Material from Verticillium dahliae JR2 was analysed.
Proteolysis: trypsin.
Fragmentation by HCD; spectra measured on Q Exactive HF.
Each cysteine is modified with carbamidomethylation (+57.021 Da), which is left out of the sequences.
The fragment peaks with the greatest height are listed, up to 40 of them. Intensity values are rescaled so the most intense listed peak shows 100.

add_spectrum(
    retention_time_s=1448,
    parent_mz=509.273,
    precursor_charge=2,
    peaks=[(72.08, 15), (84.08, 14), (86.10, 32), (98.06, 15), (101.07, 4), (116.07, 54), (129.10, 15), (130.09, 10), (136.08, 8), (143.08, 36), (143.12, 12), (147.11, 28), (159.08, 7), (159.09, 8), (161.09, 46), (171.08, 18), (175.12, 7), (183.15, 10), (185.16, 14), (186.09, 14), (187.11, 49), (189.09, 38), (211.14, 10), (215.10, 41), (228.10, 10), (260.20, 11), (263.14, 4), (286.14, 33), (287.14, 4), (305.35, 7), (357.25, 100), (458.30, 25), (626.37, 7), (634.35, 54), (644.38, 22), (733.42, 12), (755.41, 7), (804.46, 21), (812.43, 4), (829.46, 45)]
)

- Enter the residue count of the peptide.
  Number of residues: 9.

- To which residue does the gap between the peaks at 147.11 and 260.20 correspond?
  The distance between the peaks is 113.09, which fits the residue mass of leucine or isoleucine (L/I), 113.08.

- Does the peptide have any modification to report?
  None.

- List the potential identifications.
  STGQWTPLK
Chance of being right: 99%

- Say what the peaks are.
  y1 = 147.11 | y2 = 260.20 | y3 = 357.25 | y4 = 458.30 | y5 = 644.38 | y7 = 829.46 | b2 = 189.09 | y1-H2O = 129.10 | y1-NH3 = 130.09 | y5-H2O = 626.37 | y6-NH3 = 755.41 | y7-NH3 = 812.43 | b2-H2O = 171.08 | b3-H2O = 228.10 | a2 = 161.09 | TG internal = 159.08 | PL-CO internal = 183.15 | GQ internal = 186.09 | PL internal = 211.14 | TGQ internal = 287.14 | imm K-NH3 = 84.08 | imm L/I = 86.10 | imm Q = 101.07 | imm W = 159.09

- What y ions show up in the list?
  y1, y2, y3, y4, y5 and y7.

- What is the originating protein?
  Branched-chain-amino-acid aminotransferase (BJF96_g6365, A0A444RRT8), residues 35 to 43.

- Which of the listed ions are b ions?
  b2.